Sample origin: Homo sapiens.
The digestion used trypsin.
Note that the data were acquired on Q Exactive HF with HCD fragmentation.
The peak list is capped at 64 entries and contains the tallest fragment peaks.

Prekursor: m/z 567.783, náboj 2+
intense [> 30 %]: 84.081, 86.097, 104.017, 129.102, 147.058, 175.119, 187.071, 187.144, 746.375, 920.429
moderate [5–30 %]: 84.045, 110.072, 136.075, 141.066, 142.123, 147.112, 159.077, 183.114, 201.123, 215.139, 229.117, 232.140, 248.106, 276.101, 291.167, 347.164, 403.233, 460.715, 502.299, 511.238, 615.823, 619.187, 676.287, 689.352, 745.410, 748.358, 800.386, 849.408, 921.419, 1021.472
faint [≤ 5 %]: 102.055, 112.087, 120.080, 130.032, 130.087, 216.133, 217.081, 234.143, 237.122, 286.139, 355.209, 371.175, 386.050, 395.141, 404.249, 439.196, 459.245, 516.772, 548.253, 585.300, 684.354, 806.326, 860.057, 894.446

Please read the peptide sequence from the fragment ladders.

With m/z 567.783 and charge 2+, the precursor has a neutral mass of 1133.551 Da.

The y ladder begins at 19.018 (water plus a proton) and is read from the C-terminus:
y1 147.112: +128.094 = K
y2 234.143: +87.031 = S
y3 291.167: +57.024 = G
y4 404.249: +113.082 = L/I
y(n) 689.352: +285.103 = residues left unassigned
y(n) 746.375: +57.023 = G
y(n) 920.429: +174.054 = C(+71.04)
y(n) 1021.472: +101.043 = T
Final y -> MH+: 113.09 = L/I

The steps fix LTC(pam)G[gap 285.103]LGSK, where a mass stands for residues that they leave open. I and L are not distinguished.

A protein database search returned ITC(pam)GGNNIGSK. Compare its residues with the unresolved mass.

Gap 285.103 -> GNN (285.107)
Whole peptide: calculated 1133.550 Da, measured 1133.551.

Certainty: confident
Ion assignments: 86.097 is imm(L/I), 129.102 is y1-H2O, 187.144 is a2, 746.375 is y8, 920.429 is y9, 84.081 is imm(K-NH3), 291.167 is y3, 215.139 is b2, 460.715 is y9²⁺, 147.112 is y1, 689.352 is y7, 511.238 is y10²⁺, 1021.472 is y10, 130.087 is y1-NH3, 234.143 is y2, 404.249 is y4, 216.133 is y2-H2O, 371.175 is b3-H2O